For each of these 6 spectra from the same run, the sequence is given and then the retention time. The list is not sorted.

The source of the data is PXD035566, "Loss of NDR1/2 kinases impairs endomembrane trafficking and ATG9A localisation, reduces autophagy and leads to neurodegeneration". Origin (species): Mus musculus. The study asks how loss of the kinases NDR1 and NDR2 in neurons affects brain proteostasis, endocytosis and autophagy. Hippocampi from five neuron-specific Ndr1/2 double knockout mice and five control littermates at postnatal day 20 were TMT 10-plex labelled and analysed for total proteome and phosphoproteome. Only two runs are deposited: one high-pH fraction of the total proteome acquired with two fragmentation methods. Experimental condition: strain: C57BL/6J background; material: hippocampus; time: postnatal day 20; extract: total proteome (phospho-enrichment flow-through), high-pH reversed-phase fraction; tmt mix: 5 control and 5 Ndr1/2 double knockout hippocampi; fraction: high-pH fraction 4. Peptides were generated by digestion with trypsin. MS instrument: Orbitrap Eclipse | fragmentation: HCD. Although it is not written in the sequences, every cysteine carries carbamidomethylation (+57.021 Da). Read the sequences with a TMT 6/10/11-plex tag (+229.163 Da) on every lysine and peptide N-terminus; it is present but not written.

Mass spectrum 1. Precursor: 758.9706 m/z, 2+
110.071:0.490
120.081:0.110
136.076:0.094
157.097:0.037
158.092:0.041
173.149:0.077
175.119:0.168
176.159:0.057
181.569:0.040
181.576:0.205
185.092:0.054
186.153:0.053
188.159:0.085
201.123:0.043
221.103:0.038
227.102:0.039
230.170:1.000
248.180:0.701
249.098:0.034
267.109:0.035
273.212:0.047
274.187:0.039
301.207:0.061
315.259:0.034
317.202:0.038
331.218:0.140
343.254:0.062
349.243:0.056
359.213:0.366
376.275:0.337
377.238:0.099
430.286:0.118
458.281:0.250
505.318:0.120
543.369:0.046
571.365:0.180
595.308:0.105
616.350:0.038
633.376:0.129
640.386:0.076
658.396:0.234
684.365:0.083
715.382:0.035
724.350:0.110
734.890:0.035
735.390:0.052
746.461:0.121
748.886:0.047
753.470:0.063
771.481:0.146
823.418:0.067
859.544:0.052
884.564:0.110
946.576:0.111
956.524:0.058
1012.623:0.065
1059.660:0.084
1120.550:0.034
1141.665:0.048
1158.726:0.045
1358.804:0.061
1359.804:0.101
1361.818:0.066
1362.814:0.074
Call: EVLSLLQEK
Probability: 99%
Other candidates: none close
Assigned peaks:
110.071:0.490 [?]
120.081:0.110 [?]
136.076:0.094 [?]
157.097:0.037 [?]
158.092:0.041 [?]
173.149:0.077 [?]
175.119:0.168 [?]
176.159:0.057 [?]
181.569:0.040 [?]
181.576:0.205 [?]
185.092:0.054 [?]
186.153:0.053 [?]
188.159:0.085 [?]
201.123:0.043 [?]
221.103:0.038 [?]
227.102:0.039 [?]
230.170:1.000 [whole tag]
248.180:0.701 [?]
249.098:0.034 [?]
267.109:0.035 [?]
273.212:0.047 [?]
274.187:0.039 [?]
301.207:0.061 [?]
315.259:0.034 [?]
317.202:0.038 [?]
331.218:0.140 [a1]
343.254:0.062 [?]
349.243:0.056 [?]
359.213:0.366 [b1]
376.275:0.337 [y1]
377.238:0.099 [?]
430.286:0.118 [a2]
458.281:0.250 [b2]
505.318:0.120 [y2]
543.369:0.046 [a3]
571.365:0.180 [b3]
595.308:0.105 [?]
616.350:0.038 [y3-17]
633.376:0.129 [y3]
640.386:0.076 [b4-18]
658.396:0.234 [b4]
684.365:0.083 [?]
715.382:0.035 [?]
724.350:0.110 [?]
734.890:0.035 [?]
735.390:0.052 [?]
746.461:0.121 [y4]
748.886:0.047 [?]
753.470:0.063 [b5-18]
771.481:0.146 [b5]
823.418:0.067 [?]
859.544:0.052 [y5]
884.564:0.110 [b6]
946.576:0.111 [y6]
956.524:0.058 [?]
1012.623:0.065 [b7]
1059.660:0.084 [y7]
1120.550:0.034 [?]
1141.665:0.048 [b8]
1158.726:0.045 [y8]
1358.804:0.061 [?]
1359.804:0.101 [?]
1361.818:0.066 [?]
1362.814:0.074 [?]
Retention time: 116.8 min

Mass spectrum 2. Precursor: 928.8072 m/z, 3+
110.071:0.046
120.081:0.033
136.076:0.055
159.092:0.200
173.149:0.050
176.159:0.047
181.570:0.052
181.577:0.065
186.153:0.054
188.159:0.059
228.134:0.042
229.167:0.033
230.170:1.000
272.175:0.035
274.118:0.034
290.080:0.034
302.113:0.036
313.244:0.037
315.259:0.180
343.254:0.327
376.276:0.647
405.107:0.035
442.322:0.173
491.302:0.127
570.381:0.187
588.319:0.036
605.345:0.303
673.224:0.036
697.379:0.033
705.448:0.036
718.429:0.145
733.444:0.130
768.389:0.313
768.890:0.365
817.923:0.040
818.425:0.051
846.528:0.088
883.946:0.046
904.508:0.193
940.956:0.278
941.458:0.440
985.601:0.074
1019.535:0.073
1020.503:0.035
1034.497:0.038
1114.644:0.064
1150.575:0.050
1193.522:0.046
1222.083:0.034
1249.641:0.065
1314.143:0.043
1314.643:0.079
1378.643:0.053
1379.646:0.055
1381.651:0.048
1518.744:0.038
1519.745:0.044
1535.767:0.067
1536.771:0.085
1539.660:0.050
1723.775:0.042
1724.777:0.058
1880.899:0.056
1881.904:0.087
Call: LVQYLRECEDVMDWINDK
Probability: 99%
Other candidates: none close
Assigned peaks:
110.071:0.046 [?]
120.081:0.033 [?]
136.076:0.055 [imm. Y]
159.092:0.200 [imm. W]
173.149:0.050 [?]
176.159:0.047 [?]
181.570:0.052 [?]
181.577:0.065 [?]
186.153:0.054 [?]
188.159:0.059 [?]
228.134:0.042 [internal VQ]
229.167:0.033 [?]
230.170:1.000 [whole tag]
272.175:0.035 [?]
274.118:0.034 [internal DW-28]
290.080:0.034 [internal EC]
302.113:0.036 [internal DW]
313.244:0.037 [?]
315.259:0.180 [a1]
343.254:0.327 [b1]
376.276:0.647 [y1]
405.107:0.035 [internal CED]
442.322:0.173 [b2]
491.302:0.127 [y2]
570.381:0.187 [b3]
588.319:0.036 [y3-17]
605.345:0.303 [y3]
673.224:0.036 [?]
697.379:0.033 [?]
705.448:0.036 [a4]
718.429:0.145 [y4]
733.444:0.130 [b4]
768.389:0.313 [b10^2]
768.890:0.365 [b10^2 isotope]
817.923:0.040 [b11^2]
818.425:0.051 [b11^2 isotope]
846.528:0.088 [b5]
883.946:0.046 [?]
904.508:0.193 [y5]
940.956:0.278 [b13^2]
941.458:0.440 [b13^2 isotope]
985.601:0.074 [b6-17]
1019.535:0.073 [y6]
1020.503:0.035 [?]
1034.497:0.038 [?]
1114.644:0.064 [b7-17]
1150.575:0.050 [y7]
1193.522:0.046 [?]
1222.083:0.034 [?]
1249.641:0.065 [y8]
1314.143:0.043 [?]
1314.643:0.079 [?]
1378.643:0.053 [?]
1379.646:0.055 [?]
1381.651:0.048 [?]
1518.744:0.038 [b10-17]
1519.745:0.044 [b10-17 isotope]
1535.767:0.067 [b10]
1536.771:0.085 [b10 isotope]
1539.660:0.050 [?]
1723.775:0.042 [?]
1724.777:0.058 [?]
1880.899:0.056 [b13]
1881.904:0.087 [b13 isotope]
Retention time: 155.3 min

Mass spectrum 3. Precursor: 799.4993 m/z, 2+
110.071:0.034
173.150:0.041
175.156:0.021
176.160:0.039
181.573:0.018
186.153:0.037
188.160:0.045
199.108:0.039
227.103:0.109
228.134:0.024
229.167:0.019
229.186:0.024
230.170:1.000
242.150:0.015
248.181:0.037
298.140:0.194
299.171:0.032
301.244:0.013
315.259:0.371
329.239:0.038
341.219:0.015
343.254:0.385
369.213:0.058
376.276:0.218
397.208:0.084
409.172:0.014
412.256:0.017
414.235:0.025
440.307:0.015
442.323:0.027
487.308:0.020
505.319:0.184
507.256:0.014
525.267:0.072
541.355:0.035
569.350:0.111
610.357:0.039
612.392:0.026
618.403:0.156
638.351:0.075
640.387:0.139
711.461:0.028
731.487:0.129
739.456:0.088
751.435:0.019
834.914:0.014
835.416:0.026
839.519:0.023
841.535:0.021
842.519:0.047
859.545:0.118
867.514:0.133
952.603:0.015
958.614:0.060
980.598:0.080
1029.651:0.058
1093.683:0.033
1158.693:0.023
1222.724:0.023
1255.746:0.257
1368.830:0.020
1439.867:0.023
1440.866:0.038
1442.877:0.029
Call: LPEAVQLIEK
Probability: 99%
Other candidates: none close
Assigned peaks:
110.071:0.034 [?]
173.150:0.041 [?]
175.156:0.021 [?]
176.160:0.039 [?]
181.573:0.018 [?]
186.153:0.037 [?]
188.160:0.045 [?]
199.108:0.039 [internal PE-28]
227.103:0.109 [internal PE]
228.134:0.024 [internal VQ]
229.167:0.019 [?]
229.186:0.024 [?]
230.170:1.000 [whole tag]
242.150:0.015 [internal QL]
248.181:0.037 [?]
298.140:0.194 [internal PEA]
299.171:0.032 [internal AVQ]
301.244:0.013 [?]
315.259:0.371 [a1]
329.239:0.038 [?]
341.219:0.015 [internal VQL]
343.254:0.385 [b1]
369.213:0.058 [?]
376.276:0.218 [y1]
397.208:0.084 [internal PEAV]
409.172:0.014 [?]
412.256:0.017 [internal AVQL]
414.235:0.025 [?]
440.307:0.015 [b2]
442.323:0.027 [?]
487.308:0.020 [y2-18]
505.319:0.184 [y2]
507.256:0.014 [?]
525.267:0.072 [internal PEAVQ]
541.355:0.035 [a3]
569.350:0.111 [b3]
610.357:0.039 [?]
612.392:0.026 [a4]
618.403:0.156 [y3]
638.351:0.075 [internal PEAVQL]
640.387:0.139 [b4]
711.461:0.028 [a5]
731.487:0.129 [y4]
739.456:0.088 [b5]
751.435:0.019 [?]
834.914:0.014 [?]
835.416:0.026 [?]
839.519:0.023 [a6]
841.535:0.021 [y5-18]
842.519:0.047 [y5-17]
859.545:0.118 [y5]
867.514:0.133 [b6]
952.603:0.015 [a7]
958.614:0.060 [y6]
980.598:0.080 [b7]
1029.651:0.058 [y7]
1093.683:0.033 [b8]
1158.693:0.023 [y8]
1222.724:0.023 [b9]
1255.746:0.257 [y9]
1368.830:0.020 [?]
1439.867:0.023 [?]
1440.866:0.038 [?]
1442.877:0.029 [?]
Retention time: 120.9 min

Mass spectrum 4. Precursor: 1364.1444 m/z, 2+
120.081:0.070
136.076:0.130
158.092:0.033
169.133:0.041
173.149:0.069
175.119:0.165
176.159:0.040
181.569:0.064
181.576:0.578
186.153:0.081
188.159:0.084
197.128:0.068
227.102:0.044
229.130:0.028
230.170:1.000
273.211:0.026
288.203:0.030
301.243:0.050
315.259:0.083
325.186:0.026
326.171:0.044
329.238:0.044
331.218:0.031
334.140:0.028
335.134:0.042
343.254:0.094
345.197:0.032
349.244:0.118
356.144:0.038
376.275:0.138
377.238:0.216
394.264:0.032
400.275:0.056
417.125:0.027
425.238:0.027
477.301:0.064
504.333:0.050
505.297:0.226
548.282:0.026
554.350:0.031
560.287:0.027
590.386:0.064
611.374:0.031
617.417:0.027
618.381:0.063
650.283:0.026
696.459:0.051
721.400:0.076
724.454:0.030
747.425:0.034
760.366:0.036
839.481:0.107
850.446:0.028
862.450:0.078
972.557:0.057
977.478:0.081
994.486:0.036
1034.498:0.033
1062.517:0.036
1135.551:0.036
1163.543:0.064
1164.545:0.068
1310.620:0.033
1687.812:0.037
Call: FQLEDDGEFYM(+15.99)IGSEVGNYLR
Probability: 99%
Other candidates: none close
Assigned peaks:
120.081:0.070 [imm. F]
136.076:0.130 [imm. Y]
158.092:0.033 [y1-17]
169.133:0.041 [?]
173.149:0.069 [?]
175.119:0.165 [y1]
176.159:0.040 [?]
181.569:0.064 [?]
181.576:0.578 [?]
186.153:0.081 [?]
188.159:0.084 [?]
197.128:0.068 [?]
227.102:0.044 [?]
229.130:0.028 [?]
230.170:1.000 [whole tag]
273.211:0.026 [?]
288.203:0.030 [y2]
301.243:0.050 [?]
315.259:0.083 [?]
325.186:0.026 [?]
326.171:0.044 [?]
329.238:0.044 [?]
331.218:0.031 [?]
334.140:0.028 [internal GEF]
335.134:0.042 [internal GNY]
343.254:0.094 [?]
345.197:0.032 [?]
349.244:0.118 [a1]
356.144:0.038 [?]
376.275:0.138 [?]
377.238:0.216 [b1]
394.264:0.032 [?]
400.275:0.056 [?]
417.125:0.027 [internal EDDG]
425.238:0.027 [?]
477.301:0.064 [a2]
504.333:0.050 [?]
505.297:0.226 [b2]
548.282:0.026 [y4-17]
554.350:0.031 [?]
560.287:0.027 [?]
590.386:0.064 [a3]
611.374:0.031 [?]
617.417:0.027 [?]
618.381:0.063 [b3]
650.283:0.026 [?]
696.459:0.051 [?]
721.400:0.076 [y6]
724.454:0.030 [?]
747.425:0.034 [b4]
760.366:0.036 [?]
839.481:0.107 [?]
850.446:0.028 [y7]
862.450:0.078 [b5]
972.557:0.057 [?]
977.478:0.081 [b6]
994.486:0.036 [y9]
1034.498:0.033 [b7]
1062.517:0.036 [?]
1135.551:0.036 [a8]
1163.543:0.064 [b8]
1164.545:0.068 [b8 isotope]
1310.620:0.033 [b9]
1687.812:0.037 [?]
Looks chimeric with: LGPGGLDPVEVYESLPEELQK [z=2] - 376.275 (y1), 400.275 (b2), 504.333 (y2), 554.350 (b4), 611.374 (b5), 617.417 (y3), 724.454 (b6), 839.481 (b7), 972.557 (y6)
Retention time: 160.0 min

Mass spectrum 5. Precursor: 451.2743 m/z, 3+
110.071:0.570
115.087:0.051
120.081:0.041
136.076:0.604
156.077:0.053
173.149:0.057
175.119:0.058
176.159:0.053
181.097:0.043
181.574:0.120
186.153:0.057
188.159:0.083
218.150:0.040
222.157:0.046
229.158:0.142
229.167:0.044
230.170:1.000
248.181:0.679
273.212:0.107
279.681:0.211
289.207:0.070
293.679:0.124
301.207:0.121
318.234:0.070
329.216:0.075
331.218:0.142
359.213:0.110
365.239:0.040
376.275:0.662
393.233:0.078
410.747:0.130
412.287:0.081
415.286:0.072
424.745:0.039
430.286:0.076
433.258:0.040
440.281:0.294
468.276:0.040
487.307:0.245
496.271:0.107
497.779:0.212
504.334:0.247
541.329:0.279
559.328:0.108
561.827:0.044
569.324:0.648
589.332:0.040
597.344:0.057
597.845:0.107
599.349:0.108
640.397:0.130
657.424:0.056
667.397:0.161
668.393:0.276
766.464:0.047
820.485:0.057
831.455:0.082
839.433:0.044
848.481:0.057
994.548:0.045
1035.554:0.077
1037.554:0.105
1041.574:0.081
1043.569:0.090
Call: AREVYQK
Probability: 99%
Other candidates: none close
Assigned peaks:
110.071:0.570 [?]
115.087:0.051 [?]
120.081:0.041 [?]
136.076:0.604 [imm. Y]
156.077:0.053 [?]
173.149:0.057 [?]
175.119:0.058 [?]
176.159:0.053 [?]
181.097:0.043 [?]
181.574:0.120 [?]
186.153:0.057 [?]
188.159:0.083 [?]
218.150:0.040 [?]
222.157:0.046 [?]
229.158:0.142 [b2^2]
229.167:0.044 [?]
230.170:1.000 [whole tag]
248.181:0.679 [?]
273.212:0.107 [a1]
279.681:0.211 [?]
289.207:0.070 [?]
293.679:0.124 [b3^2]
301.207:0.121 [b1]
318.234:0.070 [?]
329.216:0.075 [?]
331.218:0.142 [?]
359.213:0.110 [?]
365.239:0.040 [?]
376.275:0.662 [y1]
393.233:0.078 [?]
410.747:0.130 [?]
412.287:0.081 [?]
415.286:0.072 [?]
424.745:0.039 [b5^2]
430.286:0.076 [?]
433.258:0.040 [?]
440.281:0.294 [b2-17]
468.276:0.040 [?]
487.307:0.245 [y2-17]
496.271:0.107 [?]
497.779:0.212 [?]
504.334:0.247 [y2]
541.329:0.279 [?]
559.328:0.108 [?]
561.827:0.044 [?]
569.324:0.648 [b3-17]
589.332:0.040 [?]
597.344:0.057 [?]
597.845:0.107 [?]
599.349:0.108 [?]
640.397:0.130 [?]
657.424:0.056 [?]
667.397:0.161 [y3]
668.393:0.276 [b4-17]
766.464:0.047 [y4]
820.485:0.057 [a5]
831.455:0.082 [b5-17]
839.433:0.044 [?]
848.481:0.057 [b5]
994.548:0.045 [?]
1035.554:0.077 [?]
1037.554:0.105 [?]
1041.574:0.081 [?]
1043.569:0.090 [?]
Retention time: 31.7 min

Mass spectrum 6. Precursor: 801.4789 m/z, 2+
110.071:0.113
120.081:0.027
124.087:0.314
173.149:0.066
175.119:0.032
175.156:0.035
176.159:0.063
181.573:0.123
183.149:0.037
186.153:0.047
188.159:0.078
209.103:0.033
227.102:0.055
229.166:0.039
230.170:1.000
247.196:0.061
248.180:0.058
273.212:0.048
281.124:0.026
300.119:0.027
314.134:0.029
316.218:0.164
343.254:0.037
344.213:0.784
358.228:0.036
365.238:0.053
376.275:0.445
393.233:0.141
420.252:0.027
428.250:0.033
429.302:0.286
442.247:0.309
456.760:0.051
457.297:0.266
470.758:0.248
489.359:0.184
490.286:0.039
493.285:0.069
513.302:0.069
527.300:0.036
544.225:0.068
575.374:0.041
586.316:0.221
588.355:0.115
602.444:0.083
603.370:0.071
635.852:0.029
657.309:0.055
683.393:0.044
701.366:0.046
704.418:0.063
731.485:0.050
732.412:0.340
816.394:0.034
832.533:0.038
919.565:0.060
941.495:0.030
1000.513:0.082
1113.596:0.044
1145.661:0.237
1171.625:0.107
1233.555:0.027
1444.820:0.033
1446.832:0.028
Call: NIPESTEILK
Probability: 99%
Other candidates: none close
Assigned peaks:
110.071:0.113 [?]
120.081:0.027 [?]
124.087:0.314 [?]
173.149:0.066 [?]
175.119:0.032 [?]
175.156:0.035 [?]
176.159:0.063 [?]
181.573:0.123 [?]
183.149:0.037 [?]
186.153:0.047 [?]
188.159:0.078 [?]
209.103:0.033 [?]
227.102:0.055 [?]
229.166:0.039 [?]
230.170:1.000 [whole tag]
247.196:0.061 [?]
248.180:0.058 [?]
273.212:0.048 [?]
281.124:0.026 [?]
300.119:0.027 [?]
314.134:0.029 [internal PES]
316.218:0.164 [a1]
343.254:0.037 [?]
344.213:0.784 [b1]
358.228:0.036 [?]
365.238:0.053 [?]
376.275:0.445 [y1]
393.233:0.141 [?]
420.252:0.027 [?]
428.250:0.033 [?]
429.302:0.286 [a2]
442.247:0.309 [?]
456.760:0.051 [?]
457.297:0.266 [b2]
470.758:0.248 [?]
489.359:0.184 [y2]
490.286:0.039 [?]
493.285:0.069 [?]
513.302:0.069 [?]
527.300:0.036 [?]
544.225:0.068 [internal PESTE]
575.374:0.041 [?]
586.316:0.221 [?]
588.355:0.115 [?]
602.444:0.083 [y3]
603.370:0.071 [?]
635.852:0.029 [?]
657.309:0.055 [internal PESTEI]
683.393:0.044 [b4]
701.366:0.046 [?]
704.418:0.063 [?]
731.485:0.050 [y4]
732.412:0.340 [?]
816.394:0.034 [?]
832.533:0.038 [y5]
919.565:0.060 [y6]
941.495:0.030 [?]
1000.513:0.082 [b7]
1113.596:0.044 [b8]
1145.661:0.237 [y8]
1171.625:0.107 [?]
1233.555:0.027 [?]
1444.820:0.033 [?]
1446.832:0.028 [?]
Retention time: 86.3 min